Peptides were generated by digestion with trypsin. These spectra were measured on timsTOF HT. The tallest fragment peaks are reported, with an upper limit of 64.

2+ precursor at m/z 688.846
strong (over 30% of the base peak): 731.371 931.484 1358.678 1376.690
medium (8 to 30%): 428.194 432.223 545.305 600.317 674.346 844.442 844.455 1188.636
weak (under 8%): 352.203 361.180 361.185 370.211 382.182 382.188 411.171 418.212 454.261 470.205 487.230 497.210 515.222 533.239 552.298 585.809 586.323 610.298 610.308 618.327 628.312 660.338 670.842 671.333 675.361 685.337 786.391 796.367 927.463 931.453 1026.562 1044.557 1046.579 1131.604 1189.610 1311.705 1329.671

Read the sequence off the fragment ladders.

The precursor at m/z 688.846 with charge 2+ has a neutral mass of 1375.677 Da.

Take water plus a proton (19.018) as the start and read the y series from the C-terminus:
y(n) 361.185: +342.167 = possibly R + W
y(n) 432.223: +71.038 = A
y(n) 545.305: +113.082 = L/I
y(n) 674.346: +129.041 = E
y(n) 731.371: +57.025 = G
y(n) 844.455: +113.084 = L/I
y(n) 931.484: +87.029 = S
y(n) 1044.557: +113.073 = L/I
y(n) 1131.604: +87.047 = S
y(n) 1188.636: +57.032 = G
End of the y ladder to MH+: 188.05 = possibly G + M

These steps get as far as <188.05>GSLSLGELA<342.167>, leaving the gaps open. Any L could be I.

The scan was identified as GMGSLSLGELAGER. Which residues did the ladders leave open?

- GM: calculated 188.062, observed 188.05
- GER: calculated 342.165, observed 342.167
Calculated mass 1375.677 Da; observed 1375.677 Da.

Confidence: 0.99
Fragment annotation: {"y3": 361.19, "y4": 432.22, "y5": 545.31, "y6": 674.35, "y7": 731.37, "y8": 844.46, "y9": 931.48, "y10": 1044.56, "y11": 1131.60, "y12": 1188.64, "y13^2+": 660.34, "b6": 533.24, "y10-18": 1026.56, "y12-18^2+": 585.81, "b5-18": 428.19, "b6-18": 515.22, "b7-18": 628.31, "b8-18": 685.34, "b10-18": 927.46, "precursor": 1376.69}